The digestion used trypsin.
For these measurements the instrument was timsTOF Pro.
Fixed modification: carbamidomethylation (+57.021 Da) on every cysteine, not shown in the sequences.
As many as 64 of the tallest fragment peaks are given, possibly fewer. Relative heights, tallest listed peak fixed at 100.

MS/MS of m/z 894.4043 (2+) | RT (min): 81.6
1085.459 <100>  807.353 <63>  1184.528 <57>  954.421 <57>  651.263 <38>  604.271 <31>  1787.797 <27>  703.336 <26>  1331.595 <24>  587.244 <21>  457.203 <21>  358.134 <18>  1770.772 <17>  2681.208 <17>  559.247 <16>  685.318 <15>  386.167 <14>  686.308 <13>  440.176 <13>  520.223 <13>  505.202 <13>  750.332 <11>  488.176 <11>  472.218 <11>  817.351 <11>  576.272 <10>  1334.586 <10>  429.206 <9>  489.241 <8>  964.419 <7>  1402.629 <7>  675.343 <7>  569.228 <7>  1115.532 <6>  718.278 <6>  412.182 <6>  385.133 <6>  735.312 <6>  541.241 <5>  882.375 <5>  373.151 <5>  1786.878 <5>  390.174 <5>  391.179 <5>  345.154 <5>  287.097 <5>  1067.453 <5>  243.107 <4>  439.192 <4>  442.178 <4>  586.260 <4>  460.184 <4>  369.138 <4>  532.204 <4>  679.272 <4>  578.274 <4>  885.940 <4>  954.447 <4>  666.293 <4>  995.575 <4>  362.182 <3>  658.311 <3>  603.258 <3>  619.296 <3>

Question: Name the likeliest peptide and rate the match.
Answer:
  VDGNAFVMFGVMEDEK, confident

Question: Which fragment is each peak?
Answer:
243.107  int GNA
287.097  int DGN
358.134  int DGNA
369.138  b4-NH3
386.167  b4
390.174  int GNAF
391.179  y3
429.206  a5
439.192  b5-H2O
440.176  b5-NH3
457.203  b5
520.223  y4
576.272  a6
586.260  b6-H2O
587.244  b6-NH3
604.271  b6
651.263  y5
675.343  a7
686.308  b7-NH3
703.336  b7
750.332  y6
807.353  y7
817.351  b8-NH3
954.421  y8
964.419  b9-NH3
1067.453  y9-H2O
1085.459  y9
1184.528  y10
1331.595  y11
1402.629  y12
1787.797  prec